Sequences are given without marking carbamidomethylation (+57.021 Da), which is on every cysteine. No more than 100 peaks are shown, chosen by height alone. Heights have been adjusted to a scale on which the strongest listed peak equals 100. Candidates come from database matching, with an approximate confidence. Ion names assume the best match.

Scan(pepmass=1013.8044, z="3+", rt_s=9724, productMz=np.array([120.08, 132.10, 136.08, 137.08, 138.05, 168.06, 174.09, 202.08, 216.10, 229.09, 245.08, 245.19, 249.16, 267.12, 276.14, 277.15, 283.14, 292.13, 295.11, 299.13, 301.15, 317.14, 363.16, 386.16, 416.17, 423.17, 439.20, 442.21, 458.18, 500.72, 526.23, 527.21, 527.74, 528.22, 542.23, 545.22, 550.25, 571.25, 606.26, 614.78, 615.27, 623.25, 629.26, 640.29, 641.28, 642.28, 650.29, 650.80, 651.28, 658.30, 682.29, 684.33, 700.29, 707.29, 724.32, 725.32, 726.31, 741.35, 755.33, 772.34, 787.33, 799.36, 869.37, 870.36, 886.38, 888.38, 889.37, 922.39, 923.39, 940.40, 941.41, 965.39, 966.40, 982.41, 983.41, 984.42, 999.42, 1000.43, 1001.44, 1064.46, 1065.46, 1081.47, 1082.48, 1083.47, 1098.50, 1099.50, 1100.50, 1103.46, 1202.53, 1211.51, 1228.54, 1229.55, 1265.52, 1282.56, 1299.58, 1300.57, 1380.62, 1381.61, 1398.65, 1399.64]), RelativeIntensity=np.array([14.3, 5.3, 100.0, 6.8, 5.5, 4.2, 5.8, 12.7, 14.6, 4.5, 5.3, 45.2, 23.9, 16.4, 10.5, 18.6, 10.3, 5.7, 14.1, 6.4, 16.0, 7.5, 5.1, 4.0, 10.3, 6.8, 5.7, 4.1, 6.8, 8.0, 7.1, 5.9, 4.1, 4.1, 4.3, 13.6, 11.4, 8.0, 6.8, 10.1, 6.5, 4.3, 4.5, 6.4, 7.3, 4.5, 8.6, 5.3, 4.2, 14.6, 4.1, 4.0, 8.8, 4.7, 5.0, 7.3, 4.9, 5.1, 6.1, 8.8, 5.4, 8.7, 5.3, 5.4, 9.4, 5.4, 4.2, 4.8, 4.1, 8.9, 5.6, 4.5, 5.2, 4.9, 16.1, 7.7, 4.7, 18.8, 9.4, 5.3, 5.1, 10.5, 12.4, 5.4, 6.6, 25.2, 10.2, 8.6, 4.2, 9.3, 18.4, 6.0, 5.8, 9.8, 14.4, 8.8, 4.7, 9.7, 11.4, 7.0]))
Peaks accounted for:
y1+ +L 132.10
y2+ +L 245.19
b2+ +NS 202.08
b3+ +V 301.15
b4+ +D 416.17
b5+ +E 545.22
b6+ +L 658.30
b7+ +N 772.34
b8+ +N 886.38
b9+ +N 1000.43
b10+ +V 1099.50
b11+ +E 1228.54
b12+ +A 1299.58
b13+ +V 1398.65
b3-H2O+ 283.14
b5-H2O+ 527.21
b6-H2O+ 640.29
b6-NH3+ 641.28
b8-NH3+ 869.37
b9-H2O+ 982.41
b9-NH3+ 983.41
b10-NH3+ 1082.48
b11-NH3+ 1211.51
b12-NH3+ 1282.56
b13-H2O+ 1380.62
b13-NH3+ 1381.61
a2+ 174.09
SQ internal 216.10
NN internal 229.09
DE internal 245.08
YL-CO internal 249.16
YM-CO internal 267.12
FQ internal 276.14
YL internal 277.15
QY internal 292.13
YM internal 295.11
SQT-H2O internal 299.13
SQT internal 317.14
SFQ internal 363.16
QYM internal 423.17
FQY internal 439.20
YMY internal 458.18
SFQY internal 526.23
F immonium 120.08
Y immonium 136.08
Y immonium isotope 137.08
b5-H2O+ isotope 528.22
b6-NH3+ isotope 642.28
b9+ isotope 1001.44
b10-NH3+ isotope 1083.47
b10+ isotope 1100.50
b11+ isotope 1229.55
b12+ isotope 1300.57
b13+ isotope 1399.64
Likeliest peptide: NSVDELNNNVEAVSQTSSSSFQYMYLL, probability 99%
Modifications: none
Molecular formula: C130H199N33O49S
Calculated monoisotopic mass: 3038.3815 Da
Precursor error: +3.2 ppm
Cleavages seen: 14 of 26
From protein: Fibrinogen beta chain (FGB, P02675)
Location: 125-151
Taxon: Homo sapiens
Residues whose order the peaks leave open: N1-S2, S14-Y25

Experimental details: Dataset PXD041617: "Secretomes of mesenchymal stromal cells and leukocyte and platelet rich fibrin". The specimen is from Homo sapiens. Sample details: material: L-PRF conditioned medium; extract: conditioned medium, 3 kDa ultrafiltration. Proteins were digested with trypsin. Acquisition: HCD on LTQ Orbitrap Elite.